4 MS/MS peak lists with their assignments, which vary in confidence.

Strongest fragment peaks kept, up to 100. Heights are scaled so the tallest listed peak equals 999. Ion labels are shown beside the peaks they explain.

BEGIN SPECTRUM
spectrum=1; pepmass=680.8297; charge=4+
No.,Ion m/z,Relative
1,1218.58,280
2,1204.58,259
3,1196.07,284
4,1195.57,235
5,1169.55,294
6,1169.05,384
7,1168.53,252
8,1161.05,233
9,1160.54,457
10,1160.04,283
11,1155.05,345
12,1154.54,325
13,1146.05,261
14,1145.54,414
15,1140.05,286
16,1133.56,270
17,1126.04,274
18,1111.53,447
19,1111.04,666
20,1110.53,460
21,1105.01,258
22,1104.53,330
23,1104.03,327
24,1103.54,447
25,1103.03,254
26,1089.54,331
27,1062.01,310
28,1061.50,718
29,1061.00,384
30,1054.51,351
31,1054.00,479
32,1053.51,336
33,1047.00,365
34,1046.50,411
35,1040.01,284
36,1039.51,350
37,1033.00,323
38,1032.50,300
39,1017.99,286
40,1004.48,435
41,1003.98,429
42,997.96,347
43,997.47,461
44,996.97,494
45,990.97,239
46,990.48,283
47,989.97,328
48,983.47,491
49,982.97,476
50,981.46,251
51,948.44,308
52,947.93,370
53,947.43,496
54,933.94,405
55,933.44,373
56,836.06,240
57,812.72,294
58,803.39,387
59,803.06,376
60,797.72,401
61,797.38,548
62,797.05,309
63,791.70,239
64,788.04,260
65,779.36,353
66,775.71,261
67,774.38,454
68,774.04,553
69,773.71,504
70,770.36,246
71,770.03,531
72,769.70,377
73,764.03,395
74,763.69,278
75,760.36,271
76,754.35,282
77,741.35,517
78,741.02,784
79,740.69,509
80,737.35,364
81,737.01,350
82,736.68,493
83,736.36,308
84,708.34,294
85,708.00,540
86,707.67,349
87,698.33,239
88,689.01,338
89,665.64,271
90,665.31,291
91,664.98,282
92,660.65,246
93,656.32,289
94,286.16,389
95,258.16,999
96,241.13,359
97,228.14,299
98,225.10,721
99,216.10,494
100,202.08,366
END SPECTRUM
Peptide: no reliable match

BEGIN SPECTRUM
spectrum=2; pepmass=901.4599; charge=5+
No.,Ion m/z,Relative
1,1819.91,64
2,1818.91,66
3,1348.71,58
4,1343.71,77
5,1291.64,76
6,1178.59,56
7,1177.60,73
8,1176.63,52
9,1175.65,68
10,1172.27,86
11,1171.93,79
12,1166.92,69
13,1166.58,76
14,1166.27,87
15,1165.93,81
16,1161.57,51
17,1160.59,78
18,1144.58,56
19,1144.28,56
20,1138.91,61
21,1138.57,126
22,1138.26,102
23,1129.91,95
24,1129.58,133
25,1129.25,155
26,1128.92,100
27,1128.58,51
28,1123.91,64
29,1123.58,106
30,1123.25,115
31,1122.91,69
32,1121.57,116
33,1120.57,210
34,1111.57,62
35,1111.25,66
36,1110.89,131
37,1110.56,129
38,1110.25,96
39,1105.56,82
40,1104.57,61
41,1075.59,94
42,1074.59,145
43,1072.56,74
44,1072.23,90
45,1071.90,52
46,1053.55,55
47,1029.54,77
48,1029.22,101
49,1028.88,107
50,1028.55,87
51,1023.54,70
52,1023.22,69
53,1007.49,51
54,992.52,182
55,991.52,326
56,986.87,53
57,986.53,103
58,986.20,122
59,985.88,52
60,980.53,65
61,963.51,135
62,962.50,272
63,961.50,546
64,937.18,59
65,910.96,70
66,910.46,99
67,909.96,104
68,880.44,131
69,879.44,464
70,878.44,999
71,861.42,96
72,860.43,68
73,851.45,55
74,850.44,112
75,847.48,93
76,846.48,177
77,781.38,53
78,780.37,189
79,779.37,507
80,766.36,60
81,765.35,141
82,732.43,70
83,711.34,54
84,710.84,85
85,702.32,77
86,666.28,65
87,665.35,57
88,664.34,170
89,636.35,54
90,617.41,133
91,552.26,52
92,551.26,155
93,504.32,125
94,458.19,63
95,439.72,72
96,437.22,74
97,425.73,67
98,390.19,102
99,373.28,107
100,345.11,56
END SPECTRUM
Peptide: unidentified

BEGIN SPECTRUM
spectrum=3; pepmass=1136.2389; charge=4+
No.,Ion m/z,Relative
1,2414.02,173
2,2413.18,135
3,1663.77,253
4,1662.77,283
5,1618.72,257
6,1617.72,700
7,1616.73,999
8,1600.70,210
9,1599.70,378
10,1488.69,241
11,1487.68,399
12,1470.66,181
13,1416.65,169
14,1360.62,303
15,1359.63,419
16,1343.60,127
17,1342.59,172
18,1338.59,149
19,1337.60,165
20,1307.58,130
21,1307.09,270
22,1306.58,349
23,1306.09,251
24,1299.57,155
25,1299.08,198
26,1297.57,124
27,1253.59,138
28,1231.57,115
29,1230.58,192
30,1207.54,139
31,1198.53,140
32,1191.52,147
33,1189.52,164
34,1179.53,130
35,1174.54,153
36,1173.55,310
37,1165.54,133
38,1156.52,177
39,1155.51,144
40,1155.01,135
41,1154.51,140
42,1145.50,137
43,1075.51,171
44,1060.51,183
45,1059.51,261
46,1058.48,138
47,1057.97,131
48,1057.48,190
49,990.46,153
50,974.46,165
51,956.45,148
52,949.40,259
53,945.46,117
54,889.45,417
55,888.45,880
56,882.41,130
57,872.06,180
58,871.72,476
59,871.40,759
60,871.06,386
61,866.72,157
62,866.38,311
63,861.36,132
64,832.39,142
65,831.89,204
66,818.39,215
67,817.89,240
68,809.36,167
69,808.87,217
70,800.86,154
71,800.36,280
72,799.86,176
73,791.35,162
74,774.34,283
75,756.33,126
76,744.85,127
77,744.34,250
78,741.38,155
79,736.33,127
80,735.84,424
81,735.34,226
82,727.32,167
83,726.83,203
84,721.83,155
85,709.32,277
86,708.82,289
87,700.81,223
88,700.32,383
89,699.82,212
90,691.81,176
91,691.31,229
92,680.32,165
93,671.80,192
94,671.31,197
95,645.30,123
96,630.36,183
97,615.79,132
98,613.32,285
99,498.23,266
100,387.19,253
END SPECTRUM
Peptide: no reliable match

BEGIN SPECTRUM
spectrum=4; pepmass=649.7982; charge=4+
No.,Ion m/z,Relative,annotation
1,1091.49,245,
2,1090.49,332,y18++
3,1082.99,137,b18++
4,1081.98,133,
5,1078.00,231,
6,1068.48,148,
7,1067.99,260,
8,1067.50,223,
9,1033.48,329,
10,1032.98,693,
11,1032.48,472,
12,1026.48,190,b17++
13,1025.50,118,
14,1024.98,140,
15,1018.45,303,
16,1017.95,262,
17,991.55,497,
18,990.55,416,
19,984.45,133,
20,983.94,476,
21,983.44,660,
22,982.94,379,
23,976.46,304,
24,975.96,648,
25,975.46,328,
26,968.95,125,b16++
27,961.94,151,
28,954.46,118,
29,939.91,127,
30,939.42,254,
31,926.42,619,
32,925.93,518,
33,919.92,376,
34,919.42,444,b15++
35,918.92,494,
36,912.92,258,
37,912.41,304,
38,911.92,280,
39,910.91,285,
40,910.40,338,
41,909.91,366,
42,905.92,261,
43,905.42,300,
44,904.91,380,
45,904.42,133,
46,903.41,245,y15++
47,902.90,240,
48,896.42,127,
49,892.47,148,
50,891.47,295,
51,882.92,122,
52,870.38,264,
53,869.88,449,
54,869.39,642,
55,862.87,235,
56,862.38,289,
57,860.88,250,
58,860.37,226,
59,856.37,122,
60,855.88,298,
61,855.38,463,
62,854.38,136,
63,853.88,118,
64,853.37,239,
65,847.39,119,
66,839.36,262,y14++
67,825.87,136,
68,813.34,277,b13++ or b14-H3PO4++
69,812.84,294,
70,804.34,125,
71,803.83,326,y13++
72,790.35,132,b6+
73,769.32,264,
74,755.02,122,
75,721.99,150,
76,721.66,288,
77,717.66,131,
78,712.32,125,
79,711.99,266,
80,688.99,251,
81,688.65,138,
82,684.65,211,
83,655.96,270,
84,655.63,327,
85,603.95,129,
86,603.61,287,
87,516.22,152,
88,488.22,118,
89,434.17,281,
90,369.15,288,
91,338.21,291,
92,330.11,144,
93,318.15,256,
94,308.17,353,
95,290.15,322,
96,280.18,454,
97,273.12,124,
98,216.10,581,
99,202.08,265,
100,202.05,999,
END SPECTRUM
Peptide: [+42.0106]-M[+15.9949]PEM[+15.9949]NIKAPKIS[+79.9663]MPDVDLHM[+15.9949]K picked at isotope +1
Estimated probability: 65%
Other contenders: anything else (prob. 35%)

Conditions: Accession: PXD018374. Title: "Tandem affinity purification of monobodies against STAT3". Biological source: Homo sapiens. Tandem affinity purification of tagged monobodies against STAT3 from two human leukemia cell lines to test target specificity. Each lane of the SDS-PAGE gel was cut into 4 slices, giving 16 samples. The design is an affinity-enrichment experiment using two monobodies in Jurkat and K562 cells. Data acquired on Q Exactive. Fragment masses are of low resolution, good to about 0.5 m/z.